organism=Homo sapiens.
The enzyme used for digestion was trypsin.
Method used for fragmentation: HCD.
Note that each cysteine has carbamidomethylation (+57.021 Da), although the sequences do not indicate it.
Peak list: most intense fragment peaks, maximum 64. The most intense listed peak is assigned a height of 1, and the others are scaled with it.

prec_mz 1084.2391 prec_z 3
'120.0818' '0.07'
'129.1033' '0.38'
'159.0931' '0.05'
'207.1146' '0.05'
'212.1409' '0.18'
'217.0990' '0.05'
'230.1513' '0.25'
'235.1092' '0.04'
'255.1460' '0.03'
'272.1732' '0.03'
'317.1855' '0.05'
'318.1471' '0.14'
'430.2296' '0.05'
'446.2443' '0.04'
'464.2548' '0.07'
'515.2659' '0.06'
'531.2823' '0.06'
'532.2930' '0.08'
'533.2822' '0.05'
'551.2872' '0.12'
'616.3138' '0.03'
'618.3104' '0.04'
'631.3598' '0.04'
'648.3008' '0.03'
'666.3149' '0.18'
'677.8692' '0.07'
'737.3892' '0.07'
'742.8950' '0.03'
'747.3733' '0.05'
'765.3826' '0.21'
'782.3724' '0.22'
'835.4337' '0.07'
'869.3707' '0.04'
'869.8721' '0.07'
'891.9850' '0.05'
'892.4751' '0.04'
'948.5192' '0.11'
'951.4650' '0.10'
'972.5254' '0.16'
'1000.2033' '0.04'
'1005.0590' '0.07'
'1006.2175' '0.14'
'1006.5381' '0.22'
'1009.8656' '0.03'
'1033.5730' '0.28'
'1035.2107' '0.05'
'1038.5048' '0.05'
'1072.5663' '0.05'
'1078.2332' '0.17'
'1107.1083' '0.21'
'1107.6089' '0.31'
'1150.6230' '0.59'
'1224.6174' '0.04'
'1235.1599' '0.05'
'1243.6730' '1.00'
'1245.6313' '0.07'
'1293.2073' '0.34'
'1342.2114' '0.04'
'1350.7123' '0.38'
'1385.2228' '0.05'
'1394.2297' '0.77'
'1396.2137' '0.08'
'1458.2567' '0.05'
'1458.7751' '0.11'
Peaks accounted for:
y2	272.17
y4	532.29
y5	631.36
y11^2	677.87
y13^2	835.43
y14^2	891.99
y15^2	948.52
y16^2	1005.06
y17^2	1033.57
y18^2	1107.11
y19^2	1150.62
y20^2	1243.67
y21^2	1293.21
y22^2	1350.71
y23^2	1394.23
y24^3	972.53
y26^3	1035.21
b2	235.11
b4	464.25
b5	551.29
b6	666.31
b7	765.38
b8	951.47
b9	1038.50
y2-NH3	255.15
y4-NH3	515.27
y9-NH3^2	531.28
y10-NH3	1224.62
y20-NH3^2	1235.16
y22-NH3^2	1342.21
y23-H2O^2	1385.22
b2-H2O	217.10
b3-H2O	318.15
b4-H2O	446.24
b5-H2O	533.28
b6-H2O	648.30
b7-H2O	747.37
a2	207.11
a7	737.39
precursor-H2O^3	1078.23
int TK-H2O	212.14
int TK	230.15
int STK	317.19
int KSDV	430.23
immonium F	120.08
immonium W	159.09
y18^2+i	1107.61
Peptide candidates:
1) FSTKSDVWSFGILLWEIYSFGRVPYPR (confidence 99%)
Mods: none | Calculated monoisotopic mass: 3249.6651 Da | Precursor error: +9.3 ppm | Bond coverage: 18 of 26 | From protein: Tyrosine-protein kinase CSK (CSK, P41240) | Organism: Homo sapiens | Precursor neutral mass: 3249.695 Da | Stretches of unproven order: W15-E16, I17-R22, P24-Y25, P26-R27